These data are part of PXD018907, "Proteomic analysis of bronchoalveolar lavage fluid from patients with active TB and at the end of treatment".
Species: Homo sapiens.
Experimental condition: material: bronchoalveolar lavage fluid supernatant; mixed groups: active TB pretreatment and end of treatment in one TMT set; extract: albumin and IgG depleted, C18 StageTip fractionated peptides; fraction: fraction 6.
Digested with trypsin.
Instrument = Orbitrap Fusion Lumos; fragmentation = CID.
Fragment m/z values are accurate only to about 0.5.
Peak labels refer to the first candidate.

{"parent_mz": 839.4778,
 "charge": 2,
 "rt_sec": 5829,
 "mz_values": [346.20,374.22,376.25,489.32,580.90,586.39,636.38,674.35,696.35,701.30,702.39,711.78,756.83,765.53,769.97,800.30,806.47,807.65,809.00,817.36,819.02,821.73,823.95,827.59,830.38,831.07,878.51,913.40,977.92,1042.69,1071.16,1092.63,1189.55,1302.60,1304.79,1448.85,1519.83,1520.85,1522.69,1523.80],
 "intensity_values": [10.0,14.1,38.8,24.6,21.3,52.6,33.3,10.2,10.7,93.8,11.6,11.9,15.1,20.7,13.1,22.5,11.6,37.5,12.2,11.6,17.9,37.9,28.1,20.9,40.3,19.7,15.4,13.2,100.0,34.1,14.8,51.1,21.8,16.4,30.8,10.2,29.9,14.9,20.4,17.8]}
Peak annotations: 376.25 -> y1 +K[TMT6plex]; 489.32 -> y2 +L; 636.38 -> y3 +F; 765.53 -> y4 +E; 878.51 -> y5 +L; 1092.63 -> y7 +DV; 1304.79 -> y9 +PD; 696.35 -> y10++ +S; 374.22 -> b2 +[TMT6plex]-GS; 586.39 -> b4 +PD; 701.30 -> b5 +D; 800.30 -> b6 +V; 913.40 -> b7 +L; 1042.69 -> b8 +E; 1189.55 -> b9 +F; 1302.60 -> b10 +L; 346.20 -> a2; 830.38 -> parent-H2O++; 702.39 -> b5 13C
Top hit: [TMT6plex]-GSPDDVLEFLK[TMT6plex]
Certainty: almost certain
Elemental formula: C71[13C]8H126N14[15N]2O23; Mass error: +1.2 ppm; Protein match: Fructose-1,6-bisphosphatase 1 (FBP1, P09467); Measured neutral mass: 1676.941 Da; Residues the ladder does not order: P3-D4